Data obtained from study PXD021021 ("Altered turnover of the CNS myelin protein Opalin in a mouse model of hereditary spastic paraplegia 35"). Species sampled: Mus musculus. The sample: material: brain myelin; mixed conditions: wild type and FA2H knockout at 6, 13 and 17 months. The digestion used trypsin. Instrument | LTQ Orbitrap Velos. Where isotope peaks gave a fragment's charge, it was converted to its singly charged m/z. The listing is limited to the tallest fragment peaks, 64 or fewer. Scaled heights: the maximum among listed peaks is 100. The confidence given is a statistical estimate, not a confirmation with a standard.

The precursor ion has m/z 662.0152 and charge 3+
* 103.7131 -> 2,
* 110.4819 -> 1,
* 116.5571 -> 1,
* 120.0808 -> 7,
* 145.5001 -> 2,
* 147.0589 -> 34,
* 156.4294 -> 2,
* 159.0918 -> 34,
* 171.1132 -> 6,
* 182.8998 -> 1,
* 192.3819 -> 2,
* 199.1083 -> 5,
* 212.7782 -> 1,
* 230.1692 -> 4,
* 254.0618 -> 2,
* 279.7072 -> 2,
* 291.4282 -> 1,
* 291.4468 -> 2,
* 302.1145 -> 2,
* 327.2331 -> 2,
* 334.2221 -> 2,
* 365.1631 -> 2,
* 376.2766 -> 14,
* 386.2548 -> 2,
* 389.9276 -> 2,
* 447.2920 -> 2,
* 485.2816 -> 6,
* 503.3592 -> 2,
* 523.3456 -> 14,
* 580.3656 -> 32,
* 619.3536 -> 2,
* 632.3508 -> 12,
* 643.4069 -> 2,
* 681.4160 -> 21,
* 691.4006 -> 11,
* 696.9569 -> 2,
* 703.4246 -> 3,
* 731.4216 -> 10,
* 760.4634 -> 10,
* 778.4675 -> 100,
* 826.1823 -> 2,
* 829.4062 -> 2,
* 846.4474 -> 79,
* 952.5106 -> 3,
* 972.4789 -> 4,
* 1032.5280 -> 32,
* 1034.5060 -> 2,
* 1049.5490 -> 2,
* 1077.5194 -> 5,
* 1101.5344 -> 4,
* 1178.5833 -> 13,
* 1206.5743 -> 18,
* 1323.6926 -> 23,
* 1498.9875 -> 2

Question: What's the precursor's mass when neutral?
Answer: From (m/z − 1.00728) × 3 we get 1983.024 Da.

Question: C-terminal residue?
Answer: Residue: lysine (K).

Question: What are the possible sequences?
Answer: RSIQFVDWC(pam)PTGFK(tmt)
Conf.: 99%

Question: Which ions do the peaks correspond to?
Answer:
* 120.0808 = imm F
* 159.0918 = imm W
* 171.1132 = internal PT-CO
* 199.1083 = internal PT
* 230.1692 = intact tag
* 302.1145 = internal DW
* 376.2766 = y1
* 485.2816 = b4
* 523.3456 = y2
* 580.3656 = y3
* 632.3508 = b5
* 681.4160 = y4
* 703.4246 = a6
* 731.4216 = b6
* 760.4634 = y5-H2O
* 778.4675 = y5
* 846.4474 = b7
* 952.5106 = y6
* 1032.5280 = b8
* 1178.5833 = a9
* 1206.5743 = b9